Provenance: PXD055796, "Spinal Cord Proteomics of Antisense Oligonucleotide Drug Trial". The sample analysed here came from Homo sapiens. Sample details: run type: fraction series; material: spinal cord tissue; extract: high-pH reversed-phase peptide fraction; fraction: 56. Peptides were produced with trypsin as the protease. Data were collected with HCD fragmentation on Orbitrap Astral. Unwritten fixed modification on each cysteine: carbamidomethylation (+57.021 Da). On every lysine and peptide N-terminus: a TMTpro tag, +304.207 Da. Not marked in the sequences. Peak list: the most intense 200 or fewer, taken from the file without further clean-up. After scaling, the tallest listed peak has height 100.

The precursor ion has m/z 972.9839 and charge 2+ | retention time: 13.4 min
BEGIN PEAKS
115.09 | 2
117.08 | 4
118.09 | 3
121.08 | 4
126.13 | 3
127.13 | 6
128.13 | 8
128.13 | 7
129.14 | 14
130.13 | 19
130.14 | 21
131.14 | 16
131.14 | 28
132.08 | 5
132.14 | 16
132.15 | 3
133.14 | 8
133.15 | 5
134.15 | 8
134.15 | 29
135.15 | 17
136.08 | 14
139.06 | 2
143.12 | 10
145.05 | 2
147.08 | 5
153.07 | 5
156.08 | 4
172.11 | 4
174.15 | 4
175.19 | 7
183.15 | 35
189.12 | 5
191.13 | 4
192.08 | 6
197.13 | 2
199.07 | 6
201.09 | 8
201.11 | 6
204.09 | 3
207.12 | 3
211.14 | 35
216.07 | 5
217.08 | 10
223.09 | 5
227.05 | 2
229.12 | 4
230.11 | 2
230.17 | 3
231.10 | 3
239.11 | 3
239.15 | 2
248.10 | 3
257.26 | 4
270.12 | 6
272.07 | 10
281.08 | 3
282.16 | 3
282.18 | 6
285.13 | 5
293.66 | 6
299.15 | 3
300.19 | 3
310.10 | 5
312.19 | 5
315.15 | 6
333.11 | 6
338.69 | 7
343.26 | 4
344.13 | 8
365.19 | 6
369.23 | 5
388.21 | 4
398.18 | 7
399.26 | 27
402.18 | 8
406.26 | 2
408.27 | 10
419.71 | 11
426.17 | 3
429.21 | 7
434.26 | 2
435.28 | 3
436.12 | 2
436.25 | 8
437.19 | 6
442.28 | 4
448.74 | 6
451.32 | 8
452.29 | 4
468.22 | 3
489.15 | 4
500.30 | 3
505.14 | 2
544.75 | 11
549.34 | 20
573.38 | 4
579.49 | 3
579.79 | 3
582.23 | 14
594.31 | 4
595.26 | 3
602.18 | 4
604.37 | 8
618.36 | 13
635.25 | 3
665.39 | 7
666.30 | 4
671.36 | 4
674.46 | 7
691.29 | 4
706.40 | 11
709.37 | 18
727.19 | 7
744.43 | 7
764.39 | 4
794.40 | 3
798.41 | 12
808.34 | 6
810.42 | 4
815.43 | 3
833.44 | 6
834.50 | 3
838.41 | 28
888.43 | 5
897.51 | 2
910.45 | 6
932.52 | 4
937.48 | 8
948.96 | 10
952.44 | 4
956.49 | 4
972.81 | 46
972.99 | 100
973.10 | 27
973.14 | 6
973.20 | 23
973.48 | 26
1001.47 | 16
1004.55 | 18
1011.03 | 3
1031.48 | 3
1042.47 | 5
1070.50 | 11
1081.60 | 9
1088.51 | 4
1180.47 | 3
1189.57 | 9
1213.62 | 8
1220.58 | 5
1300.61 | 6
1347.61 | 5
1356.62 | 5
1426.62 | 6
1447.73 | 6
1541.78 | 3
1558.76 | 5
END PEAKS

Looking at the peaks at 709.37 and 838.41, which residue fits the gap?
The separation is 129.04, consistent with glutamate (E) at residue mass 129.04.

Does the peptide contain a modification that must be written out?
No, nothing to report.

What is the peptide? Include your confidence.
1. MICEYSEEVTPIAV	confident, 99%

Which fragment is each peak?
mz,ion
118.09,y1 +V
189.12,y2 +A
399.26,y4 +PI
500.30,y5 +T
436.25,b1 +M
549.34,b2 +I
709.37,b3 +C
838.41,b4 +E
1001.47,b5 +Y
1088.51,b6 +S
1070.50,b6-H2O
810.42,a4
973.48,a5
282.18,internal PIA
312.19,internal TPI
136.08,immonium Y
126.13,reporter
127.13,reporter
128.13,reporter
128.13,reporter
129.14,reporter
130.13,reporter
130.14,reporter
131.14,reporter
131.14,reporter
132.14,reporter
132.15,reporter
133.14,reporter
133.15,reporter
134.15,reporter
134.15,reporter
135.15,reporter

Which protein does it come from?
Importin-7 (IPO7, O95373), residues 565 to 578.